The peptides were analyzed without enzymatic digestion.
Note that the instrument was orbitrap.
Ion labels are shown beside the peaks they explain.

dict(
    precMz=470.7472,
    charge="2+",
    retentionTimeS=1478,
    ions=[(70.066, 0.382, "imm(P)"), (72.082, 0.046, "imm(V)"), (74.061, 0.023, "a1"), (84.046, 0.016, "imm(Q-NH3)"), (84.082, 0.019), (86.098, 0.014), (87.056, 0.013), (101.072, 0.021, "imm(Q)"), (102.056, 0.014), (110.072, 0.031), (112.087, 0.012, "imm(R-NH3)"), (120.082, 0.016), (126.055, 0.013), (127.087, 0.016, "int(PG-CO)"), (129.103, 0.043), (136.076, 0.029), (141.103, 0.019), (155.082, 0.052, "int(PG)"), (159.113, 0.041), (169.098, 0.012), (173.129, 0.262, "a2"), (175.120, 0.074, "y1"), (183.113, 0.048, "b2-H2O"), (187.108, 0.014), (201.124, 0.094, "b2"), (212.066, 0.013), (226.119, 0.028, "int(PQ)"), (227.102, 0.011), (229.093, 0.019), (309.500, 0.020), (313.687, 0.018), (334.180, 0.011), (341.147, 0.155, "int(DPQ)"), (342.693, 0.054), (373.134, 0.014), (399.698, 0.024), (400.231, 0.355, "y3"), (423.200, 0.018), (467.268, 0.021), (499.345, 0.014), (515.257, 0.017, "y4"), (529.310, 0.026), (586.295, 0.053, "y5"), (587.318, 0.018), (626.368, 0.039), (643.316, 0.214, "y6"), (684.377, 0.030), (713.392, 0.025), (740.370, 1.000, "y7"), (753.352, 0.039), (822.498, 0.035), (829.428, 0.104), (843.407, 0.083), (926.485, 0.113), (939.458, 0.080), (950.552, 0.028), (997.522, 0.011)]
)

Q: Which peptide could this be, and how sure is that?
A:
1. TVPGADPQR	high